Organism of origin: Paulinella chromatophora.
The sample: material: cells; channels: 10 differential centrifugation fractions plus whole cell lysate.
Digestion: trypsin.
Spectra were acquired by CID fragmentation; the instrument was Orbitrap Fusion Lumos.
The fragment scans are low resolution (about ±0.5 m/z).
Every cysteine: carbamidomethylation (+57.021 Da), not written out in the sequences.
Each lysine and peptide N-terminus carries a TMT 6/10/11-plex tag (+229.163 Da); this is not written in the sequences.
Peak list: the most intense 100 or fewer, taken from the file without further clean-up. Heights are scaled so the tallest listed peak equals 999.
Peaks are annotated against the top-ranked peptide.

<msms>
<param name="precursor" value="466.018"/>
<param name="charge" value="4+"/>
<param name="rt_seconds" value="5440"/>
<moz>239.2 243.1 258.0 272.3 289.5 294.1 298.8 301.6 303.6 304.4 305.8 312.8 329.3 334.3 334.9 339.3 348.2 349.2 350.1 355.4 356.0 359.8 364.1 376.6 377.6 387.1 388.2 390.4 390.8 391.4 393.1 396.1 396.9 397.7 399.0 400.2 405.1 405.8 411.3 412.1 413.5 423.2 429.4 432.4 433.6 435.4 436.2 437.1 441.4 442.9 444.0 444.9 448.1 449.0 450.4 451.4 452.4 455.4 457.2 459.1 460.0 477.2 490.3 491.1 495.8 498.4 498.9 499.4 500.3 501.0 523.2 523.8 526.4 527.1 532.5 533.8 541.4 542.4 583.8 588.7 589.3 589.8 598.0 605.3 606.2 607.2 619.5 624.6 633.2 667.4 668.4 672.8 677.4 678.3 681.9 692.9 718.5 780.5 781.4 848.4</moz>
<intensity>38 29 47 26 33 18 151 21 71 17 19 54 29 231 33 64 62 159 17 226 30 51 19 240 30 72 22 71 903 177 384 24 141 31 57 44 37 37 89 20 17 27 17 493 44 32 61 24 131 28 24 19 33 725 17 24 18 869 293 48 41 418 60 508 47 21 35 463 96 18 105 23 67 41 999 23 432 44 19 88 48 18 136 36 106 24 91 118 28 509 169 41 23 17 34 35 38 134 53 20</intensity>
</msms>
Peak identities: 477.2 -> y2 +TK, 441.4 -> y6²⁺, 541.4 -> y8²⁺ +EA, 598.0 -> y9²⁺ +I, 499.4 -> b3 +GLV, 298.8 -> b4²⁺ +P, 667.4 -> b5 +A, 334.3 -> b5²⁺, 780.5 -> b6 +I, 455.4 -> b7²⁺ +E, 491.1 -> b8²⁺ +A, 619.5 -> b11²⁺ +ADA, 624.6 -> y3 or y10-H2O²⁺, 500.3 -> b3 isotope, 668.4 -> b5 isotope, 781.4 -> b6 isotope
Best candidate: GLVPAIEAADAM(+15.99)TK
Confidence: very strong, 99%
Explained intensity: 38%; From protein: Carboxysome shell peptide (ccmK, A6YIM8); Neutral mass: 1860.043 Da